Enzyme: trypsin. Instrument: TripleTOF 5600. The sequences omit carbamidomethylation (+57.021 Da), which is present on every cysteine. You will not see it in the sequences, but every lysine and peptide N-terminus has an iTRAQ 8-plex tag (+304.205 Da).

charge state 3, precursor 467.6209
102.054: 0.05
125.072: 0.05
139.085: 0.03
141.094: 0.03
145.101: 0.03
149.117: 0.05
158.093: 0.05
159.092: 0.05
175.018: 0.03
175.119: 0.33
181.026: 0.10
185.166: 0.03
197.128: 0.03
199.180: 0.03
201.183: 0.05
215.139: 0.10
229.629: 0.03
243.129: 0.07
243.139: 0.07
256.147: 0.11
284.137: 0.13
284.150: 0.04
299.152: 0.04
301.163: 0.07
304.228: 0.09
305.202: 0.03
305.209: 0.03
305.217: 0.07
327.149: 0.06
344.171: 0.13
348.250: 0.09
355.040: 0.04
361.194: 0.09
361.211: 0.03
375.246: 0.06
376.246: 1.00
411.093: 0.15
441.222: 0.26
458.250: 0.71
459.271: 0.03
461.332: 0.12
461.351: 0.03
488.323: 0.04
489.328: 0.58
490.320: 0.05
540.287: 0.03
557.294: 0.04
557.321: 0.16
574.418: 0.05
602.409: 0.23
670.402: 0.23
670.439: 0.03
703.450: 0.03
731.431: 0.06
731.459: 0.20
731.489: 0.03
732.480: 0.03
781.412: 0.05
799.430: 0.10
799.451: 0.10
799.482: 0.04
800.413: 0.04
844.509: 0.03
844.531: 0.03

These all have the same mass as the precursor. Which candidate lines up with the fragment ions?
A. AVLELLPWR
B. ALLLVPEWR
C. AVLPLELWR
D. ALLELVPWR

Answer: D

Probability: 0.99
Fragment matches:
- 102.054: imm. E
- 158.093: y1-NH3
- 159.092: imm. W
- 175.119: y1
- 197.128: internal VP
- 229.629: y3²⁺
- 284.137: internal PW
- 344.171: y2-NH3
- 348.250: a1
- 361.194: y2
- 376.246: b1
- 441.222: y3-NH3
- 458.250: y3
- 461.332: a2
- 489.328: b2
- 540.287: y4-NH3
- 557.321: y4
- 574.418: a3
- 602.409: b3
- 670.402: y5
- 731.459: b4
- 799.451: y6
- 844.531: b5